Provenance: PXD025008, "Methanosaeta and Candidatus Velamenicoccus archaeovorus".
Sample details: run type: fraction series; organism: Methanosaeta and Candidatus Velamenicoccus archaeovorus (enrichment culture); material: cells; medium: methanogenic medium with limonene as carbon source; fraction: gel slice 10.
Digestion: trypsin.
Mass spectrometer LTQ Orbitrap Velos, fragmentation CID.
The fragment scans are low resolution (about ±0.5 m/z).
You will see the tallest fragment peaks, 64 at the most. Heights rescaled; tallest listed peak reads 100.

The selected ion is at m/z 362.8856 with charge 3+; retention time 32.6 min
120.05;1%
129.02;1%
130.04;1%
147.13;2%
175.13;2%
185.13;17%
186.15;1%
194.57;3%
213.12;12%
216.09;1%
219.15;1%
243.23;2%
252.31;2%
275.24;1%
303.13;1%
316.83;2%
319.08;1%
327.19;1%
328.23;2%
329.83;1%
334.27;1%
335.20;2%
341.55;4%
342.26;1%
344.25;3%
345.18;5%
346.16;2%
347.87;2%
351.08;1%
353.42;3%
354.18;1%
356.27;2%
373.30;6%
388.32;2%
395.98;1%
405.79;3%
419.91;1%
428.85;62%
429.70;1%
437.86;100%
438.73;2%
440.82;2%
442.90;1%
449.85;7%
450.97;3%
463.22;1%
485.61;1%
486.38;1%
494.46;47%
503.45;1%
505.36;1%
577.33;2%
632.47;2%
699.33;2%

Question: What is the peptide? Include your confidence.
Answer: VLEIEDIKK
Certainty: 0.99
Other candidates: nothing close

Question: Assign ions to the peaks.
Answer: 185.13 a2, 194.57 y3 2+, 213.12 b2, 373.30 y6 2+, 428.85 y7-H2O 2+, 437.86 y7 2+, 494.46 y8 2+, 699.33 b6

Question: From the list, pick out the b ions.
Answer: b2 and b6.